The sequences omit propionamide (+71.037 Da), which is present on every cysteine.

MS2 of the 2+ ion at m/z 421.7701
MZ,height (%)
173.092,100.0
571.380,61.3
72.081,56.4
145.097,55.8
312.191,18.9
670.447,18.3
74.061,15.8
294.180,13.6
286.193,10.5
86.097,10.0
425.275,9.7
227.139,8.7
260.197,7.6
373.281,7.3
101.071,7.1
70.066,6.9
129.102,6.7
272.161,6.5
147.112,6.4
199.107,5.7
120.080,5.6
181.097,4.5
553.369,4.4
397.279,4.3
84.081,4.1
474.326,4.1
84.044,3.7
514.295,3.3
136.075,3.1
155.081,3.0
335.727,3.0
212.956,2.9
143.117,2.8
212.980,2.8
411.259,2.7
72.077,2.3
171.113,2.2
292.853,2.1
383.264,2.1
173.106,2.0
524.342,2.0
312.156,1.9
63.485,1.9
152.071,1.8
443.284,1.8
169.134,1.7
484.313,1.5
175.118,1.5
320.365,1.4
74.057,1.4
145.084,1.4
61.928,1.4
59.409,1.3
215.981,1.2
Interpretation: TAVPTLLK
How sure: 99%
Modifications: none
Chemical formula: C39H71N9O11
Mass error: -2.0 ppm
Explained intensity: 86%
Bonds covered: 6 of 7
Termini: one end was not made by the enzyme
Fragment assignments: b2 173.092; y5 571.380; imm(V) 72.081; a2 145.097; internal-PTL 312.191; y6 670.447; a1 74.061; internal-PTL-H2O 294.180; y5++ 286.193; imm(L/I) 86.097; internal-PTLL 425.275; y2 260.197; y3 373.281; imm(P) 70.066; y1-H2O 129.102; b3 272.161; y1 147.112; internal-PT 199.107; internal-PT-H2O 181.097; y5-H2O 553.369; imm(K-NH3) 84.081; y4 474.326; b2-H2O 155.081; y6++ 335.727; internal-AV-CO 143.117; internal-VPTL 411.259; internal-AV 171.113

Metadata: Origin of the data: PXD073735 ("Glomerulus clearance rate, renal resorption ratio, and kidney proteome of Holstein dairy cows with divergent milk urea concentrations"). Organism(s): Bos taurus. Sample conditions: strain: German Holstein; material: kidney cortex and medulla; medium: total mixed ration, 15% crude protein. The digest was prepared with trypsin. Instrument = Q Exactive HF.